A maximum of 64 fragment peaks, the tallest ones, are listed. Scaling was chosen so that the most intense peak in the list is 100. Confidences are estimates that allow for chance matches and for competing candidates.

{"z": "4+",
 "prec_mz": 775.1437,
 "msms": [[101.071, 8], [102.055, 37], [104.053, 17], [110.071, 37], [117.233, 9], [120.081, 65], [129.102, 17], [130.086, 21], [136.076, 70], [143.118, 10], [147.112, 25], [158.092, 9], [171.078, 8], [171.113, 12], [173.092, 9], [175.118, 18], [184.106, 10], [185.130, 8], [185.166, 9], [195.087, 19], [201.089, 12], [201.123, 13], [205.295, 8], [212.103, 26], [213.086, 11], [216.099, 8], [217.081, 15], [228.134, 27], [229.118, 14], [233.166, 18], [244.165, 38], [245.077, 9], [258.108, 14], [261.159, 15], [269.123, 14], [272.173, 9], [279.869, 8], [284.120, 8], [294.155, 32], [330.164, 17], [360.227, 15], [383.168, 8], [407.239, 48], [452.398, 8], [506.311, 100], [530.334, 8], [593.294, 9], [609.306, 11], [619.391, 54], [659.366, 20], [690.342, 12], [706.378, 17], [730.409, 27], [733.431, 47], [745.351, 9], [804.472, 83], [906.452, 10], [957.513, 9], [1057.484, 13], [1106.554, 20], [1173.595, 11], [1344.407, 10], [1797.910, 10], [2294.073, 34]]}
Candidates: {"HGVIVINAPNGNTISTAEHTFAM(ox)ISSLMR": "fair, 75%", "HGVIVINAPNGNTISTAEHTFAMISSLM(ox)R": "speculative, 15%"}
Protein's organism: Bacillus subtilis
Measured neutral mass: 3096.546 Da
Fragment annotation (first sequence): 102.055 (imm(E)); 104.053 (imm(M)); 110.071 (imm(H)); 120.081 (imm(F)); 158.092 (y1-NH3); 173.092 (TA internal); 175.118 (y1); 184.106 (PN-CO internal); 195.087 (b2); 201.123 (IS internal); 212.103 (PN internal); 216.099 (NT internal); 228.134 (IN internal); 269.123 (PNG internal); 294.155 (b3); 383.168 (PNGN internal); 407.239 (b4); 506.311 (b5); 619.391 (b6); 733.431 (b7); 804.472 (b8); 906.452 (y8-H2O); 2294.073 (y21)

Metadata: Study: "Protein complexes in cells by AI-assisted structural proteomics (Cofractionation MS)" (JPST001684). Sample organism: Bacillus subtilis subsp. subtilis str. 168. Conditions of this sample: strain: 168. Enzyme used for proteolysis: trypsin. Instrument | Q Exactive.